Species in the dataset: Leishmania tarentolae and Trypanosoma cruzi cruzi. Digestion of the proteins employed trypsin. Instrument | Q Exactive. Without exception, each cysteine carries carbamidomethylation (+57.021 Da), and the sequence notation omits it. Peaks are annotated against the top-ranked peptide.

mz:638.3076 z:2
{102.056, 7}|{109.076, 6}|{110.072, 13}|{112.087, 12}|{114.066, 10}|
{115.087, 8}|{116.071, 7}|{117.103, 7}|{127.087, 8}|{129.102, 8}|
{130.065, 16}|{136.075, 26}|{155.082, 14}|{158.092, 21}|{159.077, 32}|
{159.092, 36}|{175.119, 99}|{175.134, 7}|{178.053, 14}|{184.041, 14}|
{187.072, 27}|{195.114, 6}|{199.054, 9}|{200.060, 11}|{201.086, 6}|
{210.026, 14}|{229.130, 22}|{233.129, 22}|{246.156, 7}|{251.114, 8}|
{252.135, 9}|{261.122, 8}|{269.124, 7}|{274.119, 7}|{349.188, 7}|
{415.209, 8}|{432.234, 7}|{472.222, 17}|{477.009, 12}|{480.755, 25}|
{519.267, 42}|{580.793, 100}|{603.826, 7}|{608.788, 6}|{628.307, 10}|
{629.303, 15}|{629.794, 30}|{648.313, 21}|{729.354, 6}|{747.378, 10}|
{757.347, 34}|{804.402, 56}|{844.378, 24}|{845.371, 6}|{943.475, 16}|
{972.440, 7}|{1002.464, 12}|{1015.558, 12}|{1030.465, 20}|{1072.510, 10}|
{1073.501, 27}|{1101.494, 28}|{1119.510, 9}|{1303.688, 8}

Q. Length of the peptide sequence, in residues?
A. Its length is 11 residues.

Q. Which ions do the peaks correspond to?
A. 580.793 [y10²⁺], 175.119 [y1], 804.402 [y7], 519.267 [y4], 159.092 [immonium W], 757.347 [b7], 159.077 [a2], 629.794 [prec-NH3²⁺], 1101.494 [b10], 187.072 [b2], 1073.501 [a10], 480.755 [y8²⁺], 844.378 [b8], 229.130 [y2-NH3], 648.313 [y5], 158.092 [y1-NH3], 1030.465 [b9], 472.222 [b4], 943.475 [y8-NH3], 629.303 [prec-H2O²⁺], 1002.464 [a9], 112.087 [immonium R-NH3], 747.378 [y6], 1072.510 [y9-NH3], 628.307 [b6], 415.209 [y3-NH3], 246.156 [y2], 102.056 [immonium E], 432.234 [y3], 274.119 [internal SW], 729.354 [a7], 201.086 [internal AE]

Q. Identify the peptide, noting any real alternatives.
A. DAERGVESWAR (confidence 99%)

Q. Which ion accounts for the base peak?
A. The signal at m/z 580.793 is annotated y10²⁺: the last 10 residues (AERGVESWAR), charge 2+.

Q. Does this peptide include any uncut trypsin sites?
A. Missed cleavage count: 1; located after R4.

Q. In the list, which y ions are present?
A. y1, y2, y3, y4, y5, y6, y7, y8 and y10.

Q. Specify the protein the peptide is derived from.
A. Enoyl-CoA hydratase/isomerase domain-containing protein (LtaPh_3633800, A0A640KUU3, Leishmania tarentolae), residues 1056 to 1066.